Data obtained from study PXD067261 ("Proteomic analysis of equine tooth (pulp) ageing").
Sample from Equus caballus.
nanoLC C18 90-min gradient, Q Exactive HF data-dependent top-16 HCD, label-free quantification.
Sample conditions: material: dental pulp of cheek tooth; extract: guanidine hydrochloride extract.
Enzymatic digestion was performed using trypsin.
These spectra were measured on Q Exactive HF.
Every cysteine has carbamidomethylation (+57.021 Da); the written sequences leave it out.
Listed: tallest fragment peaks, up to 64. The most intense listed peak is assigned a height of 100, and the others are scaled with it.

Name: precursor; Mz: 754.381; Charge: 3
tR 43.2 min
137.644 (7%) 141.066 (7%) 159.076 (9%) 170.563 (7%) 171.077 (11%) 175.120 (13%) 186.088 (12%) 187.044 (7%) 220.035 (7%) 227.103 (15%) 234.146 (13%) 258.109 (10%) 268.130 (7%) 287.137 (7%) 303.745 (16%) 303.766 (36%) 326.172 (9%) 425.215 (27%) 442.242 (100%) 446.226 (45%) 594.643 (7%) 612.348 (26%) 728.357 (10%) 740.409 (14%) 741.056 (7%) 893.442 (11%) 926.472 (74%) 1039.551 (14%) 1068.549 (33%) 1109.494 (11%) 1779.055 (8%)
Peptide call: GAQGPP[+15.9949]GSTGP[+15.9949]P[+15.9949]GLIGEQGIP[+15.9949]GPR (speculative, 15%); alternatively GAQGP[+15.9949]P[+15.9949]GSTGPP[+15.9949]GLIGEQGIP[+15.9949]GPR (speculative, 15%)
Precursor neutral mass: 2260.121 Da
Interpreted peaks for the leading candidate: internal TG-H2O at 141.07, internal TG at 159.08, internal P[+15.9949]G at 171.08, y(1) at 175.12, internal QG at 186.09, internal P[+15.9949]P[+15.9949] at 227.10, internal EQ at 258.11, internal GPP[+15.9949] at 268.13, y(4)-NH3 at 425.22, y(4) at 442.24, y(6) at 612.35, y(7) at 740.41, y(9) at 926.47, y(10) at 1039.55, b(13) at 1109.49